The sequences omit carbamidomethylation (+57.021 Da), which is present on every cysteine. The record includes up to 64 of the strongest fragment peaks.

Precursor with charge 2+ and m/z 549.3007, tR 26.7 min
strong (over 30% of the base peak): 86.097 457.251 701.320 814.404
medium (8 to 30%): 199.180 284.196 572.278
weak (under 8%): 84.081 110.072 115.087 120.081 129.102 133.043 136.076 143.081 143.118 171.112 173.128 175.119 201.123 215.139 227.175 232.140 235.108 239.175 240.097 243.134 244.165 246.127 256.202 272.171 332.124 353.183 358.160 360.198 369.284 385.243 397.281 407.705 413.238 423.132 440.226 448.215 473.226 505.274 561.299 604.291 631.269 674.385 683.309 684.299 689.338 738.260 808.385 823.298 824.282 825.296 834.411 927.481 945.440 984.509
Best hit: LGIIEDPANR - 0.99
PTMs: none; Molecular formula: C47H80N14O16; Monoisotopic mass: 1096.5877 Da; Cleavages seen: 8 of 9; Neutral mass: 1096.587 Da; Stretches of unproven order: A8-N9
What each peak is: L/I immonium = 86.097 | a2 = 143.118 | b2 = 171.112 | y1 = 175.119 | internal II-CO = 199.180 | internal IE-CO = 215.139 | internal II = 227.175 | internal IE = 243.134 | a3 = 256.202 | b3 = 284.196 | internal IED = 358.160 | y3 = 360.198 | a4 = 369.284 | b4 = 397.281 | y7²⁺ = 407.705 | internal GIIE = 413.238 | y4-NH3 = 440.226 | y4 = 457.251 | y5 = 572.278 | y6-H2O = 683.309 | y6-NH3 = 684.299 | y6 = 701.320 | y7 = 814.404 | y8 = 927.481 | y9 = 984.509

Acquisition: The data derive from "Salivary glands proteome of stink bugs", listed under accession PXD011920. Experimental condition: material: salivary glands (mature females); extract: soluble protein, trypsin digest. enzyme=trypsin. Tandem mass spectra were obtained on Q Exactive Plus.